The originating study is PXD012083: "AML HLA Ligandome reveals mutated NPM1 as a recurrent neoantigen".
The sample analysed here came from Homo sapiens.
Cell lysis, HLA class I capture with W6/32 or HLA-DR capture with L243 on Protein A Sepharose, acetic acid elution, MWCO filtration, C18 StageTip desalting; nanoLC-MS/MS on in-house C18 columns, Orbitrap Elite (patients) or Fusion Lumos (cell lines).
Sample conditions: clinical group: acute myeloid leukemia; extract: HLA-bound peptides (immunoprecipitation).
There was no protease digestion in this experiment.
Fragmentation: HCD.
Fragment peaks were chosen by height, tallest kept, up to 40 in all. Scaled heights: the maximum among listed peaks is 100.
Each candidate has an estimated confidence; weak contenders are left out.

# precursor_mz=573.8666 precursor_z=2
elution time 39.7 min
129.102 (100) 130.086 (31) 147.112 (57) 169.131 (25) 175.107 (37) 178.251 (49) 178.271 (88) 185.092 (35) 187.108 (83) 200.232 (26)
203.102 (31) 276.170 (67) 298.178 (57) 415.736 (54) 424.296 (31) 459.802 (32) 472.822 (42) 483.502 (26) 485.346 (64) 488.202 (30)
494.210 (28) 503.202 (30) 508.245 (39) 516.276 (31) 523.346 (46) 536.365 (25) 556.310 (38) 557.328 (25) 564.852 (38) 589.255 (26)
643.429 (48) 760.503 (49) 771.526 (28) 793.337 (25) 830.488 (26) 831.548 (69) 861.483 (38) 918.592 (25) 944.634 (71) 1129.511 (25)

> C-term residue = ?
K (lysine).

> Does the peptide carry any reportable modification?
Negative.

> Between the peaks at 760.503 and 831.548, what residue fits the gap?
They sit 71.045 apart, and that matches alanine (A) (residue mass 71.037).

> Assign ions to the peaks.
147.112 = y1 +K, 485.346 = y4 +PIK, 760.503 = y6 +FK, 831.548 = y7 +A, 944.634 = y8 +L, 472.822 = y8(2+), 523.346 = y9(2+) +T, 203.102 = b2 +TT, 129.102 = y1-18, 130.086 = y1-17, 185.092 = b2-18, 298.178 = b3-18, 516.276 = b5-18, 175.107 = a2, 564.852 = precursor-18(2+)

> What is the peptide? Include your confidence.
TTLAFKPIKK, 0.99